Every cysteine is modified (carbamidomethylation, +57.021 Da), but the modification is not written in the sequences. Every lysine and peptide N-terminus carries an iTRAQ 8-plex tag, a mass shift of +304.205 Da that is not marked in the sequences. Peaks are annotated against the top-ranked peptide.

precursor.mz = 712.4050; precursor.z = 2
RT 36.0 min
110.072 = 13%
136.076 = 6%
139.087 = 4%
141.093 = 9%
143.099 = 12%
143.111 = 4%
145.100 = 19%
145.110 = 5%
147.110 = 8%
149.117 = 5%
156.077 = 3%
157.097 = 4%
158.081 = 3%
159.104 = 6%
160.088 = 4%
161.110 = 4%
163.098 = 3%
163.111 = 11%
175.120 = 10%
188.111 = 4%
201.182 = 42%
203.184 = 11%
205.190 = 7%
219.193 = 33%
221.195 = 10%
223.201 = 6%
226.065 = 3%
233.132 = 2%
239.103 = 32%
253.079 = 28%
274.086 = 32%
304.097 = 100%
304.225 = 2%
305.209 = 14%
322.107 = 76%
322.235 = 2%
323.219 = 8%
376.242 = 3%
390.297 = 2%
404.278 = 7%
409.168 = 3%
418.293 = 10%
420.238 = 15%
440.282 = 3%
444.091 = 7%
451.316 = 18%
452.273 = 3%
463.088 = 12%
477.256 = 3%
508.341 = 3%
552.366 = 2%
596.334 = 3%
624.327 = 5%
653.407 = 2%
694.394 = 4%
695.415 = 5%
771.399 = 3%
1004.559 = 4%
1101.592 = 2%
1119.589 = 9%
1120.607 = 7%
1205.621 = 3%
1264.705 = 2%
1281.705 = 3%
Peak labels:
cleaved tag 305.209
b1 420.238
y1 451.316
b2 477.256
y2 552.366
a3 596.334
b3 624.327
y3 653.407
b4 771.399
y6 1004.559
Best candidate: DGFFTTK, 90%
Modifications: only the fixed ones
Chemical formula: C52[13C]14H102N14[15N]2O18
Calculated mass: 1422.7968 Da
Mass error: -1.0 ppm
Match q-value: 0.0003
Source protein: Putative 2'-deoxynucleoside 5'-phosphate N-hydrolase 1 (C7M84_015723, A0A3R7PH14)
Protein positions: 134-140
Species: Penaeus vannamei
Residues whose order the peaks leave open: none

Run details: Sample species: Penaeus vannamei. Recorded for this sample: material: hepatopancreas; treatment: white spot syndrome virus infection; time: 12 h post infection. Protease: trypsin. Spectrometer: Q Exactive HF.